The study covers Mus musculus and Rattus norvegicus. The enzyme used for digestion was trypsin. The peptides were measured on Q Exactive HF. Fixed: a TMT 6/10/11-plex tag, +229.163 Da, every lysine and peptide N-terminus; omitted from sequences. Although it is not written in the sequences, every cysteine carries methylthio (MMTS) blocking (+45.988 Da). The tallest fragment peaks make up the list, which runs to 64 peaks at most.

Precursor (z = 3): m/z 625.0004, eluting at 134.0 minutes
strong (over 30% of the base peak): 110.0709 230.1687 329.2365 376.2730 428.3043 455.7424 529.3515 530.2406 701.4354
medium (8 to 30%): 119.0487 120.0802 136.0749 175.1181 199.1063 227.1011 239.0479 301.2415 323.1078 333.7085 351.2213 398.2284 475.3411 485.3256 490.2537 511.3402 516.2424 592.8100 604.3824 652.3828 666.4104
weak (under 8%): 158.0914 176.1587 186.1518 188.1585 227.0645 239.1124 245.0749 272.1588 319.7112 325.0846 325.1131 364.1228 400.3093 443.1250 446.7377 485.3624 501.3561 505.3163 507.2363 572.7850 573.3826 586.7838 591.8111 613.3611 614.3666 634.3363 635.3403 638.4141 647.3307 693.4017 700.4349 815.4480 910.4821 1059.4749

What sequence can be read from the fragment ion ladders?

The precursor, m/z 625.0004 with charge state 3+, has neutral mass 1871.979 Da.

The y ions, taken from the C-terminus, build up from water plus a proton (19.018):
y1 376.2730: +357.2552 = K(+229.16)
y2 475.3411: +99.0681 = V
y3 604.3824: +129.0413 = E
y4 701.4354: +97.0530 = P
From the final y ion to the full peptide (MH+): 1171.55 = an unread stretch

b-ion ladder, read starting at the N-terminus, from a single proton (1.007):
b1 329.2365: +328.2292 = V with the terminal +229.16
b2 428.3043: +99.0678 = V
b3 529.3515: +101.0472 = T
b4 666.4104: +137.0589 = H
b6 910.4821: +244.0717 = possibly D + E, or M(+15.99) + P (order not shown)
b7 1059.4749: +148.9928 = C(+45.99)

Across the two ladders, b 1059.4749 to the complement of y 701.4354: 113.08 = L/I

These singly charged ions give only part of the sequence: VVTH(244.0717 Da)CLPEVK. L is written for L/I.

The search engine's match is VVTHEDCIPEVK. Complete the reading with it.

Gap 244.0717 -> ED (244.070)
The peptide's calculated mass is 1871.989 Da.

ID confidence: secure
Annotation: y1 (376.27) | y2 (475.34) | y3 (604.38) | y4 (701.44) | y4^2 (351.22) | b1 (329.24) | b2 (428.30) | b3 (529.35) | b4 (666.41) | b4^2 (333.71) | b5^2 (398.23) | b6 (910.48) | b6^2 (455.74) | b7 (1059.47) | b7^2 (530.24) | b8^2 (586.78) | b3-H2O (511.34) | b6-H2O^2 (446.74) | a1 (301.24) | a2 (400.31) | a3 (501.36) | a4 (638.41) | PE-CO internal (199.11) | ED-H2O internal (227.06) | PE internal (227.10) | TH internal (239.11) | ED internal (245.07) | immonium H (110.07) | tag ion (230.17)